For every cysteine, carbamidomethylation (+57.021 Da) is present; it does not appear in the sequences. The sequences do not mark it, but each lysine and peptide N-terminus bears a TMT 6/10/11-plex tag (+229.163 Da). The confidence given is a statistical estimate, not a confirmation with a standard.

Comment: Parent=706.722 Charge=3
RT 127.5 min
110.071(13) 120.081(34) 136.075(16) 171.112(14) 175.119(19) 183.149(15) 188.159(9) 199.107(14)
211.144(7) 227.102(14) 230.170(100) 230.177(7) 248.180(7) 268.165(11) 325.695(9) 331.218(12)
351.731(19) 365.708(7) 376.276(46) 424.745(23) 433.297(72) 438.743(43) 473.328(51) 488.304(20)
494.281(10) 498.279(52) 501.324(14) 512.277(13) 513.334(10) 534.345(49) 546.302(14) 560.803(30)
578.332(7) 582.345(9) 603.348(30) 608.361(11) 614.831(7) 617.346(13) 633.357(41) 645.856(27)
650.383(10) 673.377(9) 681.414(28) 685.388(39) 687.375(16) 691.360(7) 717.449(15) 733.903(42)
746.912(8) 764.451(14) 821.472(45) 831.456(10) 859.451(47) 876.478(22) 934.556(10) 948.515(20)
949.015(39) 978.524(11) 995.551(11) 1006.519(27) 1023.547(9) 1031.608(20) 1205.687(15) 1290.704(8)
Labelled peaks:
- y1+ +K, 376.28
- y2+ +G, 433.30
- y3+ +T, 534.35
- y4+ +F, 681.41
- b1+ +T, 331.22
- b2+ +Y, 494.28
- b3+ +R, 650.38
- b3++, 325.70
- b5+ +PE, 876.48
- b5++, 438.74
- b6+ +F, 1023.55
- b6++, 512.28
- b7++ +P, 560.80
- b8++ +L, 617.35
- b9+ +G, 1290.70
- b9++, 645.86
- y5-CH4SO+, 764.45
- y6-CH4SO+, 821.47
- y7-CH4SO+, 934.56
- y8-CH4SO+, 1031.61
- b3-NH3+, 633.36
- b4-NH3++, 365.71
- b5-NH3+, 859.45
- b6-NH3+, 1006.52
- a6+, 995.55
- parent-CH4SO+++, 685.39
- internal LG, 171.11
- internal PL-CO, 183.15
- internal PE-CO, 199.11
- internal PL, 211.14
- internal PE, 227.10
- internal PLG, 268.17
- immonium F, 120.08
- immonium Y, 136.08
- intact tag, 230.17
Interpretation: TYRPEFPLGM(ox)FTGK
Est. probability: 99%
Theoretical neutral mass: 2117.1385 Da
Share of listed intensity explained: 63%
Bond coverage: 12 of 13
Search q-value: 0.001
Specificity: one end was not made by the enzyme
Residues the ladder does not order: P4-E5

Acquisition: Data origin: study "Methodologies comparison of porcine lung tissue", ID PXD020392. The sample was sourced from Sus scrofa domesticus. Recorded for this sample: material: lung tissue; tmt mix: control and hydrogen sulfide inhalation lung samples; fraction: fraction 4. Digest: trypsin. Tandem mass spectra were obtained on Orbitrap Fusion Lumos by means of HCD fragmentation.